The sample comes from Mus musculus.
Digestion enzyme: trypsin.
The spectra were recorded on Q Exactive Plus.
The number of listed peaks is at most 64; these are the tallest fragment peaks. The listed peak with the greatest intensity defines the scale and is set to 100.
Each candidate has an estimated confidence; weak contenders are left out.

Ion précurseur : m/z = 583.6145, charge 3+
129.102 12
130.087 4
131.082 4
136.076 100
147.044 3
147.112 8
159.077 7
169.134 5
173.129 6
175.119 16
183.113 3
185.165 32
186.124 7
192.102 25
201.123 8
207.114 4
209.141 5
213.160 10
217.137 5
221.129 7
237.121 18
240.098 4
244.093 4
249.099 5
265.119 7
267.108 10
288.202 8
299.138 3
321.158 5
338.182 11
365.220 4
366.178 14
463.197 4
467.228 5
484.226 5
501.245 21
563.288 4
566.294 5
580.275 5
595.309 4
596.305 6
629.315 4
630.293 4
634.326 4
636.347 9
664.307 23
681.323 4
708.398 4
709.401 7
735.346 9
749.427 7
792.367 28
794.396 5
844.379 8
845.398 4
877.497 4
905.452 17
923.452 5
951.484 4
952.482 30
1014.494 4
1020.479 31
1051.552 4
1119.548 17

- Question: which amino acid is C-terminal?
  R = arginine.

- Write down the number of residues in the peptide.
  It has 14 residues.

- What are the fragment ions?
  175.119	y1 +R
338.182	y2 +Y
501.245	y3 +Y
664.307	y4 +Y
735.346	y5 +A
792.367	y6 +G
905.452	y7 +L
1020.479	y8 +D
1119.548	y9 +V
265.119	b2 +YT
630.293	b5 +VEH
844.379	b7 +VD
1014.494	b9 +LG
321.158	y2-17
237.121	a2
173.129	int TV-28
183.113	int TV-18
201.123	int TV
249.099	int EH-18
267.108	int EH
366.178	int VEH
467.228	int TVEH
136.076	Imm-Y

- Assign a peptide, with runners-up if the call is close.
  YTVEHVDLGAYYYR (firm, 99%)